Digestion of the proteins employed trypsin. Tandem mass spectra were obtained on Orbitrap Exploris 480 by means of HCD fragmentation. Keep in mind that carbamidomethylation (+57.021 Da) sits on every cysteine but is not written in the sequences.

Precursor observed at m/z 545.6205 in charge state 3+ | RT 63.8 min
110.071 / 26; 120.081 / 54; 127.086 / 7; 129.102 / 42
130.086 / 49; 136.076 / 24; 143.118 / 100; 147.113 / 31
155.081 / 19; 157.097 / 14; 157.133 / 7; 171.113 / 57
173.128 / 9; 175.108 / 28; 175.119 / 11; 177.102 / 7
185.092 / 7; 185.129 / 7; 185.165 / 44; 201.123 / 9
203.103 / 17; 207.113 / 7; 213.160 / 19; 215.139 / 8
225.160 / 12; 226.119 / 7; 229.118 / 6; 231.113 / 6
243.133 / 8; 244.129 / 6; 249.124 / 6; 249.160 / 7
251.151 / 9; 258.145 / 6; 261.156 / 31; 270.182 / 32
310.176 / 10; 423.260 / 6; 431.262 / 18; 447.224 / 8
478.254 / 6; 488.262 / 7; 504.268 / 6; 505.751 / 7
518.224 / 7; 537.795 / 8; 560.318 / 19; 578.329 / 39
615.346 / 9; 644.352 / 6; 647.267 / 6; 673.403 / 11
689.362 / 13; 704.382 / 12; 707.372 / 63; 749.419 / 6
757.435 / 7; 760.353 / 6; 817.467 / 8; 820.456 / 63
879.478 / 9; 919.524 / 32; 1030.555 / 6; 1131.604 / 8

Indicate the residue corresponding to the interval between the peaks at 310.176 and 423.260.
A residue mass of 113.084, that of leucine or isoleucine (L/I), matches the observed gap of 113.084.

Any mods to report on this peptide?
No.

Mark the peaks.
147.113 = y1 +K, 310.176 = y2 +Y, 423.260 = y3 +L, 560.318 = y4 +H, 673.403 = y5 +I, 1030.555 = y8 +DEI, 1131.604 = y9 +T, 478.254 = y12+++ +PGF, 203.103 = b2 +TT, 129.102 = y1-H2O, 130.086 = y1-NH3, 185.092 = b2-H2O, 175.108 = a2, 518.224 = int PGFTD, 647.267 = int PGFTDE, 110.071 = H immonium, 120.081 = F immonium, 136.076 = Y immonium

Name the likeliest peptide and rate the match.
{"TTPGFTDEIIHLYK": "99%"}